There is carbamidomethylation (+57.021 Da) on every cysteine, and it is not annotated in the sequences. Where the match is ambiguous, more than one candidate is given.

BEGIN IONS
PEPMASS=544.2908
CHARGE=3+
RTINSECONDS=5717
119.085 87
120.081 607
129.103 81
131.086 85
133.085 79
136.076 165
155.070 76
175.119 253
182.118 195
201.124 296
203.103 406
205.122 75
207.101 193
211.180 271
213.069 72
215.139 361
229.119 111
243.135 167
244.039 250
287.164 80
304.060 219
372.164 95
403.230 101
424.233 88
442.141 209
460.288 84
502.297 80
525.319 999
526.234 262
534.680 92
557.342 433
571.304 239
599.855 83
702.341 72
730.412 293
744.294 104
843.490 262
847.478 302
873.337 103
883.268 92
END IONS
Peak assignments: 120.081 [imm F], 175.119 [y1], 424.233 [b3], 460.288 [y4], 557.342 [y5], 571.304 [b4], 702.341 [b5]
Rank 1: [Delta:H(2)C(2)]-LHFFMPGFAPLTAR
Estimated confidence: 0.40
Other candidates: other (confidence 0.60)
Measured neutral mass: 1629.851 Da

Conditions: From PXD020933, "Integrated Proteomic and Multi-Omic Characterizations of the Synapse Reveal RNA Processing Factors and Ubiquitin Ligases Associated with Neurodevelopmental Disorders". Species in the dataset: Homo sapiens and Mus musculus. Conditions of this sample: strain: hiPSC-derived induced neurons; material: induced neurons; time: 3 weeks; extract: postsynaptic density fraction. The peptides come from proteins digested with trypsin. The spectra come from Q Exactive, and fragmentation was by HCD.